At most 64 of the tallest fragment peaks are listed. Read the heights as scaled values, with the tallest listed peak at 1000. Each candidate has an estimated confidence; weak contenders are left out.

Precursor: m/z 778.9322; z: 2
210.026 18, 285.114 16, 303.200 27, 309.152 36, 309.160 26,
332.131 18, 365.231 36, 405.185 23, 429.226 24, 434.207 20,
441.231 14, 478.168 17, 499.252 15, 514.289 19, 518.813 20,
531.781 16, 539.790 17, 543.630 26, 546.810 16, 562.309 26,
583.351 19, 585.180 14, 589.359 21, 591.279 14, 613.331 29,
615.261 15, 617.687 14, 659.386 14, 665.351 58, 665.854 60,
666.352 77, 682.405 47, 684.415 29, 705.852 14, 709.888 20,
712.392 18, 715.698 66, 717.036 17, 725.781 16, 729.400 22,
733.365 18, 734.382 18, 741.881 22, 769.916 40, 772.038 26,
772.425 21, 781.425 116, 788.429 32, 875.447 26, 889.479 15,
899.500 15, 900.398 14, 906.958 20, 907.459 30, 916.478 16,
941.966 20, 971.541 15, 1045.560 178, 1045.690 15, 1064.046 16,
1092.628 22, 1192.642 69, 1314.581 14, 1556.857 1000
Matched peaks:
659.386 y7
788.429 y8 +E
1045.560 y11 +GLS
1192.642 y12 +F
665.351 y13^2 +H
729.400 y14^2 +K
365.231 b3 +VKH
682.405 b6 +FGL
429.226 y9-H2O^2
441.231 b8-NH3^2
1556.857 parent
665.854 y13^2 iso1
666.352 y13^2 iso2
Sequence: VKHFGLSEAGAATIR
Est. probability: 99%
Other contenders: none
Calculated monoisotopic mass: 1555.8471 Da
Share of listed intensity explained: 58%
Bonds covered: 7 of 14
Protein's organism: Caulobacter vibrioides
Precursor neutral mass: 1555.850 Da

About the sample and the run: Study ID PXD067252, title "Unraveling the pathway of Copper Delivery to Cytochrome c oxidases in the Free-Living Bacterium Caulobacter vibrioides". The sample is from Caulobacter vibrioides NA1000. Sample details: strain: NA1000; material: whole cells. Protein cleavage by trypsin. Measurements were performed with timsTOF Pro as the instrument.